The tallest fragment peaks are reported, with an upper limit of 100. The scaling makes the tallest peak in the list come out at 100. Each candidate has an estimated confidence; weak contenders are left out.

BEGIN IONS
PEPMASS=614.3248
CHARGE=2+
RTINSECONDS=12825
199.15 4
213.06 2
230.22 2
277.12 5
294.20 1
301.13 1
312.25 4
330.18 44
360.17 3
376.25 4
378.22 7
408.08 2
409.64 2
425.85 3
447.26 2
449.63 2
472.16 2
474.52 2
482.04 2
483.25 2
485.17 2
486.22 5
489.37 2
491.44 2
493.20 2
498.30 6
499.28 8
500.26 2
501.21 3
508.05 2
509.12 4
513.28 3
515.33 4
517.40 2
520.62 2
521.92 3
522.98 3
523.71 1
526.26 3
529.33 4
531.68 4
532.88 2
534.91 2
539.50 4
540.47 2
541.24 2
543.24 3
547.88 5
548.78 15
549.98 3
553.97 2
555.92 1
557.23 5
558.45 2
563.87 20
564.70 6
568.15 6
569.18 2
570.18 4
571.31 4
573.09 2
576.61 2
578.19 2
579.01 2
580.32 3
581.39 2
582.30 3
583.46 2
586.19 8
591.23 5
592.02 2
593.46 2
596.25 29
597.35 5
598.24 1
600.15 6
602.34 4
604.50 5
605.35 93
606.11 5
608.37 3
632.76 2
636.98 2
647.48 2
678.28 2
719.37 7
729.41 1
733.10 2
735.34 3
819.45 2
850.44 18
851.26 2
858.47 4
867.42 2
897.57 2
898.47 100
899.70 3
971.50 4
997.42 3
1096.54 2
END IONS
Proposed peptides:
  [TMT6plex]-FDVSGYPTI, 50%
  [TMT6plex]-FDVSGYPTL, 50%
Leucine and isoleucine cannot be told apart here.
Observed mass: 1226.635 Da
Fragment ions under the best match:
m/z 330.18: y(3)+ +PTI
m/z 591.23: b(3)+ +[TMT6plex]-FDV
m/z 678.28: b(4)+ +S
m/z 735.34: b(5)+ +G
m/z 898.47: b(6)+ +Y
m/z 312.25: y(3)-H2O+
m/z 605.35: precursor-H2O++

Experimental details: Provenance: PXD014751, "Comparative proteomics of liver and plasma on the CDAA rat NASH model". Source species: Rattus norvegicus. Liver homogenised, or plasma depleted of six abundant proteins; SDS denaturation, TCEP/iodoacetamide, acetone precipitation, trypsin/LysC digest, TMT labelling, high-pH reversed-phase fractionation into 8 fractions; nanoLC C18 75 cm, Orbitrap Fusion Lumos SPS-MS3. Conditions of this sample: strain: Han Wistar (RjHan:WI); time: 12 weeks on diet; diet: CDAA and CSAA animals mixed in one TMT plex. Cleaved with trypsin. MS2 spectra: CID, acquired on Orbitrap Fusion Lumos. The fragment scans are low resolution (about ±0.5 m/z).